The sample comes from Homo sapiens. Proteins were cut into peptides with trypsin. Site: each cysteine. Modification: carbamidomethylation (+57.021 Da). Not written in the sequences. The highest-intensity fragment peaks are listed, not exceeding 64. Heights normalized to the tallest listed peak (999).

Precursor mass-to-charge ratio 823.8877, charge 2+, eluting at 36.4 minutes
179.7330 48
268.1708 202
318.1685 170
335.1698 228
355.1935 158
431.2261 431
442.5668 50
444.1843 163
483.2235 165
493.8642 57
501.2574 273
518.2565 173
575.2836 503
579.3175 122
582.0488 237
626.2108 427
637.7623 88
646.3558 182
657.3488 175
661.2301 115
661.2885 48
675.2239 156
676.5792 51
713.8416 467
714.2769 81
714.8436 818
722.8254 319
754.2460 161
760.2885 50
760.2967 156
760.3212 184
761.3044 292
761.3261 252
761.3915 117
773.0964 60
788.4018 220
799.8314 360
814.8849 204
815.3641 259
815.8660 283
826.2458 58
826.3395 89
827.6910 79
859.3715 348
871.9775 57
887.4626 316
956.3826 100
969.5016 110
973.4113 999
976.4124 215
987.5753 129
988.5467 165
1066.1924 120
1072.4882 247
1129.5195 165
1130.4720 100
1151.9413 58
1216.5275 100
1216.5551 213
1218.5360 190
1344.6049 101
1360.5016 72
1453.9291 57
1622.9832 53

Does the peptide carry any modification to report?
Yes, report phosphorylation on Y11.

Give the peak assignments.
973.41 (y7); 575.28 (b6); 713.84 (y12²⁺); 431.23 (b4); 859.37 (y6); 887.46 (b9); 815.87 (prec-NH3²⁺+i); 815.36 (prec-NH3²⁺); 1072.49 (y8); 788.40 (b8); 814.88 (prec-H2O²⁺); 518.26 (b5); 1129.52 (y9); 760.30 (y5); 661.23 (y4); 969.50 (b10-NH3); 1344.60 (b12); 956.38 (y7-NH3); 1216.53 (y10)

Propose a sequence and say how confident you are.
YGPLSGVNVVY(ph)DQR (99%)

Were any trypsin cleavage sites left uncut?
No site was missed.

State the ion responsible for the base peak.
m/z 973.4113, ion y7, the last 7 residues (NVVYDQR), charge 1+.